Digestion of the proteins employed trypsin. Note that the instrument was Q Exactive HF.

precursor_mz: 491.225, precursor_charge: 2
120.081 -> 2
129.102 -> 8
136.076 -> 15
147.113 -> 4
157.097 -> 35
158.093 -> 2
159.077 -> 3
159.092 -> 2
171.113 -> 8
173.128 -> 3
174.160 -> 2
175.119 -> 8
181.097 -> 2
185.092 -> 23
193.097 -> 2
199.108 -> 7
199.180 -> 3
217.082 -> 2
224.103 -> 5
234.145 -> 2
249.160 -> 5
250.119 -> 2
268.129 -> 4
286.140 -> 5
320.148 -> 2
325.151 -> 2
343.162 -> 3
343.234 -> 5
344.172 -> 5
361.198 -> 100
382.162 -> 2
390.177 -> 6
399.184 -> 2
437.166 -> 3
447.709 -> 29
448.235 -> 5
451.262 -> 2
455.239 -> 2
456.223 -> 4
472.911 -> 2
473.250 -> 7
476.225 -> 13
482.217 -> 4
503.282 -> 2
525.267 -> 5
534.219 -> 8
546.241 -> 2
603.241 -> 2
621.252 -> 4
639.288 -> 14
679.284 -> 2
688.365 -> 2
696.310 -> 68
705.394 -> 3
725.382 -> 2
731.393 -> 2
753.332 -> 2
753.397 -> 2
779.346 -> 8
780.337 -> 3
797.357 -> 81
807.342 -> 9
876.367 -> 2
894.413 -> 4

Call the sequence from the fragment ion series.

For precursor m/z 491.225 and charge 2+: neutral mass 980.435 Da.

The y ladder begins at 19.018 (water plus a proton) and is read from the C-terminus:
y1 175.119: +156.101 = R
y2 361.198: +186.079 = W
y3 476.225: +115.027 = D
y4 639.288: +163.063 = Y
y5 696.310: +57.022 = G
y6 797.357: +101.047 = T
y7 894.413: +97.056 = P
Between the last y ion and the whole peptide (MH+): 87.03 = S

b series | from N-terminus | start H+ (1.007):
b2 185.092: +184.085 = possibly P + S (order not shown)
b3 286.140: +101.048 = T
b4 343.162: +57.022 = G
b6 621.252: +278.090 = possibly D + Y, or F + M, or M + M(+15.99) (order not shown)
The last b ion falls 342.18 short of MH+ minus water, which corresponds to possibly R + W (order not shown)

Answer: the peptide is SPTGYDWR, with calculated mass 980.435 Da.

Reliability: near certain
Peak assignments: 175.119 (y1), 361.198 (y2), 476.225 (y3), 639.288 (y4), 320.148 (y4^2+), 696.310 (y5), 797.357 (y6), 399.184 (y6^2+), 894.413 (y7), 447.709 (y7^2+), 185.092 (b2), 286.140 (b3), 343.162 (b4), 621.252 (b6), 158.093 (y1-17), 344.172 (y2-17), 679.284 (y5-17), 779.346 (y6-18), 780.337 (y6-17), 390.177 (y6-18^2+), 268.129 (b3-18), 325.151 (b4-18), 603.241 (b6-18), 157.097 (a2), 482.217 (p-18^2+), 159.077 (TG internal), 171.113 (PT-28 internal), 181.097 (PT-18 internal), 199.108 (PT internal), 437.166 (TGYD internal), 534.219 (PTGYD internal), 136.076 (immonium Y), 159.092 (immonium W)